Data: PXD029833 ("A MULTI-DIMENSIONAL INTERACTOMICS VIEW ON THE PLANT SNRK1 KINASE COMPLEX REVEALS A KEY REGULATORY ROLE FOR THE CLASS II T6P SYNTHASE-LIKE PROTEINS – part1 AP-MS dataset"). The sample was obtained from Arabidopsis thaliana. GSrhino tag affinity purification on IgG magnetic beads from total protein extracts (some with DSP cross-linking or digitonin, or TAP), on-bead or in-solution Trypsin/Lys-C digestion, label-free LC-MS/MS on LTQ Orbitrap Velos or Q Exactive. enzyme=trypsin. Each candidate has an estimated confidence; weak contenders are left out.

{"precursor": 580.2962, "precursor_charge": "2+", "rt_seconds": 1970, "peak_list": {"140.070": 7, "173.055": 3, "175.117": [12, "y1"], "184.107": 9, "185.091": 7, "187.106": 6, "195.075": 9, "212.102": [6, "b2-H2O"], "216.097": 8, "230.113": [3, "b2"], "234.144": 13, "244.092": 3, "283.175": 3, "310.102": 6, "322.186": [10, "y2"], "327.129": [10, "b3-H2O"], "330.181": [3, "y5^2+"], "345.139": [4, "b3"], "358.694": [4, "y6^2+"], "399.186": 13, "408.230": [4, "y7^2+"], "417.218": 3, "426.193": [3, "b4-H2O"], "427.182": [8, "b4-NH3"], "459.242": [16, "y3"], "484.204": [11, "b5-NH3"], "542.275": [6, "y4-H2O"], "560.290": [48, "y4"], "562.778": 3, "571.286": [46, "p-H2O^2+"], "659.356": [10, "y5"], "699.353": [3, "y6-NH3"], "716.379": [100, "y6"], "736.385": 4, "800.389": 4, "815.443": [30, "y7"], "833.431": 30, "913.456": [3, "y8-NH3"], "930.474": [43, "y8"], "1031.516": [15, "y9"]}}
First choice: QTDVGVTHFR
Certainty: confident, 99%
Next best: nothing close
Modified residues: none | Elemental formula: C50H78N16O16 | Error: -0.3 ppm | Explained intensity: 75% | Bonds covered: 9 of 9 | Order not shown by the fragments: none